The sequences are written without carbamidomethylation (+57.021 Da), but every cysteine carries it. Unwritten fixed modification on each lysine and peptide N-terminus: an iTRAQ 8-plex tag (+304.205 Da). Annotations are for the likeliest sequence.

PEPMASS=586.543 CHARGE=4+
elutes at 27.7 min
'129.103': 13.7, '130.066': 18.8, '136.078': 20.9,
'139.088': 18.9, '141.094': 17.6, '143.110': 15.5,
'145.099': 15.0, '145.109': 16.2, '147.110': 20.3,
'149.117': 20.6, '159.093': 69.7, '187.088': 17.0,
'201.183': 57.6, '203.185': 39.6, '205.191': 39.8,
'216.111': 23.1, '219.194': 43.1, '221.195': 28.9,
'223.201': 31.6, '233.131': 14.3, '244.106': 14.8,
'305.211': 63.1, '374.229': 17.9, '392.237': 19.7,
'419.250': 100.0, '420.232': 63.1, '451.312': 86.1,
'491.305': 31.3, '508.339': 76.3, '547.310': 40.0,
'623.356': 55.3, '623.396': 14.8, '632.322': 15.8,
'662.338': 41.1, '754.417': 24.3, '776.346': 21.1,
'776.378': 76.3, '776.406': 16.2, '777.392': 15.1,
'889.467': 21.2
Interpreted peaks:
y1: 451.312
y2: 508.339
y3: 623.356
y4: 754.417
b1: 419.250
b2: 547.310
b3: 662.338
b4: 776.378
b5: 889.467
y2-NH3: 491.305
int. GW-CO: 216.111
int. GW: 244.106
immonium W: 159.093
whole tag: 305.211
ID: NQDNLQGWNNTMDGK
Estimated probability: 99%
PTMs: only the fixed ones
Elemental formula: C84[13C]14H155N29[15N]2O33S
Calculated mass: 2342.1535 Da
Intensity explained: 53%
Bonds covered: 9 of 14
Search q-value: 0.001
Residues whose order the peaks leave open: Q6-T11

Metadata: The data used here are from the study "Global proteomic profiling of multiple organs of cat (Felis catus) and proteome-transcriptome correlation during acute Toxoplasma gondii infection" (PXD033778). The analysed material came from Felis catus. The sample: time: 7 days post-infection. Cleavage enzyme: trypsin. Instrument = TripleTOF 5600.